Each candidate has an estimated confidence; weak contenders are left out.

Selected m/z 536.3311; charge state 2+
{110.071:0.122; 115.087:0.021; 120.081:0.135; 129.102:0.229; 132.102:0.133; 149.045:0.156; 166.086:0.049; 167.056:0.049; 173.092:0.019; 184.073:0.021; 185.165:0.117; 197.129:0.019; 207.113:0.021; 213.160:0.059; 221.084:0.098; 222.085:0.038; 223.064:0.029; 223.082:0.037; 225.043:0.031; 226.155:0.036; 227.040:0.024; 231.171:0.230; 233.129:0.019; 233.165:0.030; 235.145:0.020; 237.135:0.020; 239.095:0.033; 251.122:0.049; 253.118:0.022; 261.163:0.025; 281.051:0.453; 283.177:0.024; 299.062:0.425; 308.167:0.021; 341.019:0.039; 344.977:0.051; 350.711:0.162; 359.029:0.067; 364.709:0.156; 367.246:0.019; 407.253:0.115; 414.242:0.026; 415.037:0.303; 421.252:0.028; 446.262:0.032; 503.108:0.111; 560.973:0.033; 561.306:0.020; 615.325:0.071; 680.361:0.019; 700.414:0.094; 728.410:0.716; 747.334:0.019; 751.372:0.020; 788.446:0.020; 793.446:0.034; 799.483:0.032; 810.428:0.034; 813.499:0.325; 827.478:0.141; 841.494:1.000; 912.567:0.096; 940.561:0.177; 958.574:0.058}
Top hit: IPRTPYLVL
P(correct): 0.99
Monoisotopic mass: 1070.6488 Da
Precursor mass error: -1.1 ppm
Matched intensity: 47%
Backbone bonds with an ion: 6 of 8
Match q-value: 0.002
Source protein: Nesprin-4 (SYNE4, Q8N205)
Organism: Homo sapiens
Fragment assignments: y1 (132.10) | y2-H2O (213.16) | y2 (231.17) | b5²⁺ (283.18) | b6²⁺ (364.71) | b3 (367.25) | b7²⁺ (421.25) | int PRTPY (615.33) | a6 (700.41) | b6 (728.41) | a7 (813.50) | b7 (841.49) | a8 (912.57) | b8 (940.56) | y8 (958.57)

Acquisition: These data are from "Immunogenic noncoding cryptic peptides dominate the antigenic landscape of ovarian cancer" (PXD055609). The specimen is from Homo sapiens. Sample details: clinical group: metastatic ovarian cancer; extract: HLA class I immunopeptidome. The peptides were measured without protease digestion. Acquisition details: instrument Orbitrap Eclipse, fragmentation HCD.